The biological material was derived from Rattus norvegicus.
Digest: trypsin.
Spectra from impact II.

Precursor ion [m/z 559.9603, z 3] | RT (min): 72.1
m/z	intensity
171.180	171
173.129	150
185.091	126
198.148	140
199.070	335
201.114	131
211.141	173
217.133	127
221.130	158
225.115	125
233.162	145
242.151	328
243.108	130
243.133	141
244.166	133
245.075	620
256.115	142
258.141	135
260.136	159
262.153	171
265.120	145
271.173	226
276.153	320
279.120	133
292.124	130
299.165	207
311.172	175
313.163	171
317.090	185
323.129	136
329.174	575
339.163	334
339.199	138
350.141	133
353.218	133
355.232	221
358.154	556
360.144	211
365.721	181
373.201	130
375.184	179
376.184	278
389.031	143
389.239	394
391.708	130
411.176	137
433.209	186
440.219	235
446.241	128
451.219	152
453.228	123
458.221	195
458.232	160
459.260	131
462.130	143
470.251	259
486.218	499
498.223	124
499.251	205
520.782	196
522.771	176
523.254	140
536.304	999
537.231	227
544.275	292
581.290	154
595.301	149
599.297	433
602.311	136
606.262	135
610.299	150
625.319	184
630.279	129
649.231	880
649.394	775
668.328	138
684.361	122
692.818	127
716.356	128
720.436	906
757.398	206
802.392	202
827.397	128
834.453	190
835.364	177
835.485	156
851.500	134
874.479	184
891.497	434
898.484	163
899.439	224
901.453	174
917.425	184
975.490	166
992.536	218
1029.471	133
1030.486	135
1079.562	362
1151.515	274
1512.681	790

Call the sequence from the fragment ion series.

Precursor (3+) at m/z 559.9603: neutral mass 1676.859 Da.

Take water plus a proton (19.018) as the start and read the y series from the C-terminus:
y2 276.153: +257.135 = a gap that may be A + W, or E + K, or R + T (this step gives no order)
y3 389.239: +113.086 = L/I
y4 536.304: +147.065 = F
y5 649.394: +113.090 = L/I
y6 720.436: +71.042 = A
y8 891.497: +171.061 = a gap that may be G + N (this step gives no order)
y9 992.536: +101.039 = T
y10 1079.562: +87.026 = S
From the final y ion to the whole peptide (MH+): 598.30 = an unresolved gap

Reading the b ions from the N-terminus, with a proton (1.007) as the start:
b2 245.075: +244.068 = a gap that may be D + E (this step gives no order)
b3 358.154: +113.079 = L/I
b4 486.218: +128.064 = Q
b5 599.297: +113.079 = L/I
b ion 1029.471: +430.174 = an unresolved gap

From these steps alone: [244.068]LQLST[171.061]ALFL[257.135]. I and L are not distinguished.

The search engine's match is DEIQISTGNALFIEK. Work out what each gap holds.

The gap of 244.068 is DE, calculated 244.070.
The gap of 171.061 is GN, calculated 171.064.
The gap of 257.135 is EK, calculated 257.138.
The peptide's calculated mass is 1676.862 Da.

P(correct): 0.99
Identified fragments:
y2+ +EK: 276.153
y3+ +I: 389.239
y4+ +F: 536.304
y5+ +L: 649.394
y6+ +A: 720.436
y7+ +N: 834.453
y8+ +G: 891.497
y8++: 446.241
y9+ +T: 992.536
y10+ +S: 1079.562
b2+ +DE: 245.075
b3+ +I: 358.154
b4+ +Q: 486.218
b5+ +I: 599.297
b10+: 1029.471
y2-H2O+: 258.141
y8-NH3+: 874.479
y9-NH3+: 975.490
b5-H2O+: 581.290
b6-H2O+: 668.328
a4+: 458.221
int. GNA: 243.108
int. IQI: 355.232